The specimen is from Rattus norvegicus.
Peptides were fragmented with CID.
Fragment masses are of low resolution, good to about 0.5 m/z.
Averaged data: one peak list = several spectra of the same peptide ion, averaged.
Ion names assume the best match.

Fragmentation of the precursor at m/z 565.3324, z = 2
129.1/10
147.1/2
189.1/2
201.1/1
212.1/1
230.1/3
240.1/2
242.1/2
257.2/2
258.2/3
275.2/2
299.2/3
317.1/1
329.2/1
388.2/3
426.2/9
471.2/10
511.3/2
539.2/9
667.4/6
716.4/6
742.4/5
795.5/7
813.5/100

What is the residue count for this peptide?
It has 10 residues.

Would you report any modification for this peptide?
The answer is no.

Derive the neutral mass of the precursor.
1128.650 Da [(m/z − 1.00728) × 2].

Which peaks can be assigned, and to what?
y1 +K at 147.1, y2 +Q at 275.2, y3 +I at 388.2, y6 +SLQ at 716.4, y7 +P at 813.5, y8^2 +K at 471.2, b2 +ST at 189.1, b3 +K at 317.1, b7 at 742.4, y1-18 at 129.1, y2-18 at 257.2, y2-17 at 258.2, y7-18 at 795.5, b3-18 at 299.2

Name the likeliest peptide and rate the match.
{"STKPSLQIQK": "99%"}

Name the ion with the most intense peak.
What appears at m/z 813.5 is y7, namely the last 7 residues (PSLQIQK), charge 1+.

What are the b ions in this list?
b2, b3 and b7.